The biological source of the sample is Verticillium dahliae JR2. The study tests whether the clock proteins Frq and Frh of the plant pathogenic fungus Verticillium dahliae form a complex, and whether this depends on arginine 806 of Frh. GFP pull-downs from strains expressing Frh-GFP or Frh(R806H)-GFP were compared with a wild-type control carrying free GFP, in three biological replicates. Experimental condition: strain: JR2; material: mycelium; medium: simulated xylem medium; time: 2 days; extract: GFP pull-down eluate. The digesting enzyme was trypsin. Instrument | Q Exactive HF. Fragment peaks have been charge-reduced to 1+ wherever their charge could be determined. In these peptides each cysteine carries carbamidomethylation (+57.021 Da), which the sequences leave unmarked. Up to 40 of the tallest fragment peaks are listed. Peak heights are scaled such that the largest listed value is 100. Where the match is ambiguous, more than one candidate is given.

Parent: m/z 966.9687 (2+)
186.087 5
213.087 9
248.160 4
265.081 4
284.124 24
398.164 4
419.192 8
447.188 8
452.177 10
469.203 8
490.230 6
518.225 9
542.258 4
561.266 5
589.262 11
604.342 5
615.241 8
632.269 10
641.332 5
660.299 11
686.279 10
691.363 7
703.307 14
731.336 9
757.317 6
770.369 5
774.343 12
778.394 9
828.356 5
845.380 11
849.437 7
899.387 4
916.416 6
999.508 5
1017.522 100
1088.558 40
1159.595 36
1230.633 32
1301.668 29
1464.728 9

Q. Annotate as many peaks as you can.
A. [(248.16, "y2+"), (691.36, "y7+"), (778.39, "y8+"), (849.44, "y9+"), (1017.52, "y11+"), (1088.56, "y12+"), (1159.60, "y13+"), (1230.63, "y14+"), (1301.67, "y15+"), (1464.73, "y16+"), (186.09, "b2+"), (398.16, "b4+"), (469.20, "b5+"), (632.27, "b6+"), (703.31, "b7+"), (774.34, "b8+"), (845.38, "b9+"), (916.42, "b10+"), (999.51, "y11-H2O+"), (452.18, "b5-NH3+"), (615.24, "b6-NH3+"), (686.28, "b7-NH3+"), (757.32, "b8-NH3+"), (828.36, "b9-NH3+"), (899.39, "b10-NH3+"), (213.09, "internal PD"), (284.12, "internal PDA"), (447.19, "internal PDAY"), (518.23, "internal PDAYA"), (589.26, "internal PDAYAA")]

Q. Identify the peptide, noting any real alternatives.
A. ANPDAYAAAAPAASSGAVETK
Conf.: 99%
Could also be: nothing close

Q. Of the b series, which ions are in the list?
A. b2, b4, b5, b6, b7, b8, b9 and b10.

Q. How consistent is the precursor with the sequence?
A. Against the calculated m/z of 966.9685, the error is +0.2 ppm.

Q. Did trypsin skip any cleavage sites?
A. Count: 0.